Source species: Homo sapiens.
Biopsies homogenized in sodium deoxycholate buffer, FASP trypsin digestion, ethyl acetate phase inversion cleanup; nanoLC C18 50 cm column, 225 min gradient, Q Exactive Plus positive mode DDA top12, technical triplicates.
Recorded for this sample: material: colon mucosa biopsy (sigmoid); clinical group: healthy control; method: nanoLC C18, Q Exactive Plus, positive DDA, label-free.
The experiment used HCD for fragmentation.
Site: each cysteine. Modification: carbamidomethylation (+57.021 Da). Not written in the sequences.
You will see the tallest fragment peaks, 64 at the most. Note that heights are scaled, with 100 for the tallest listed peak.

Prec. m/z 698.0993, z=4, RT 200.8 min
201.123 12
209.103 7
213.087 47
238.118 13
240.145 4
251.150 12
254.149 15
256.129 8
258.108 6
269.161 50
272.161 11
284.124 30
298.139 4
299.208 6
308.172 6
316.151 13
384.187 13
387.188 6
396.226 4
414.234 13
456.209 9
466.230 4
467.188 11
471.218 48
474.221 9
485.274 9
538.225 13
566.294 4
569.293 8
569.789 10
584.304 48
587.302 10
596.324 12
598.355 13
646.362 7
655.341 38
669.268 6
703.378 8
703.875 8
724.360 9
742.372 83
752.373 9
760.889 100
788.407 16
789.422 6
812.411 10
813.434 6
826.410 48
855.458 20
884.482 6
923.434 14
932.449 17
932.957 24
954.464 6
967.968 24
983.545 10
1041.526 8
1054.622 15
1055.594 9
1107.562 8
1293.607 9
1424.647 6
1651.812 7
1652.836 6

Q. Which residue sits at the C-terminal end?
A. The residue is histidine (H).

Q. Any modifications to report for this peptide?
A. Yes, the peptide bears deamidation on N18.

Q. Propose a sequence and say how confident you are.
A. KVADALTNAVAHVDDMPN[+0.9840]ALSALSDLH (prob. 99%)

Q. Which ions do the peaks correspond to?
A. y2+ = 269.16; y3+ = 384.19; y4+ = 471.22; y5+ = 584.30; y6+ = 655.34; y7+ = 742.37; y8+ = 855.46; y10+ = 1041.53; y11++ = 569.79; b3+ = 299.21; b4+ = 414.23; b5+ = 485.27; b6+ = 598.36; b9+ = 884.48; b10+ = 983.55; b12++ = 596.32; b14++ = 703.38; b15++ = 760.89; b16+ = 1651.81; b16++ = 826.41; b18++ = 932.45; b19++ = 967.97; y2-H2O+ = 251.15; y5-H2O+ = 566.29; y7-H2O+ = 724.36; b4-H2O+ = 396.23; b15-NH3++ = 752.37; b18-H2O++ = 923.43; internal-LS = 201.12; internal-AH = 209.10; internal-PN[+0.9840] = 213.09; internal-ALS-H2O = 254.15; internal-ADA = 258.11; internal-ALS = 272.16; internal-PN[+0.9840]A = 284.12; internal-LSD-H2O = 298.14; internal-VAH = 308.17; internal-LSD = 316.15; internal-N[+0.9840]ALS = 387.19; internal-HVDD = 467.19; b14++ isotope = 703.88; b18++ isotope = 932.96